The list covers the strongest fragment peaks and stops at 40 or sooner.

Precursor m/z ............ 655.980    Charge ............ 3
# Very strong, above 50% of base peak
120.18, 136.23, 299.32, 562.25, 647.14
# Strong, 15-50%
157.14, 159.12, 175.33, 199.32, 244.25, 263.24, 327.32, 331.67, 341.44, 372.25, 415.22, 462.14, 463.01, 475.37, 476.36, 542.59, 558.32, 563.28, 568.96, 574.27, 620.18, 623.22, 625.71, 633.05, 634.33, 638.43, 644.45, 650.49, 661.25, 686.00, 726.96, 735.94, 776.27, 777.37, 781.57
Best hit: GTGGVDTAAVGGVFDVSNADR selected as M+1 (0.75)
Matched peaks: y5 = 562.25, immonium F = 120.18, y6 = 661.25, y7 = 776.27, b5 = 372.25, y5 isotope = 563.28, y1-18 = 157.14, y1 = 175.33, y7 isotope = 777.37, b2 = 159.12, y11^2+ = 568.96, y4 = 475.37, b10^2+ = 415.22

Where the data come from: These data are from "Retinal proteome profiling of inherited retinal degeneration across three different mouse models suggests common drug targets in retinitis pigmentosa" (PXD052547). Species: Mus musculus. Conditions of this sample: material: retina; genotype: RhoP23H/WT heterozygous; health: retinitis pigmentosa model (autosomal dominant). Peptides were produced with trypsin as the protease. The mass spectrometer used was Orbitrap Fusion Lumos, with HCD as the fragmentation method. Low-resolution MS/MS; allow 0.5 m/z on fragment masses.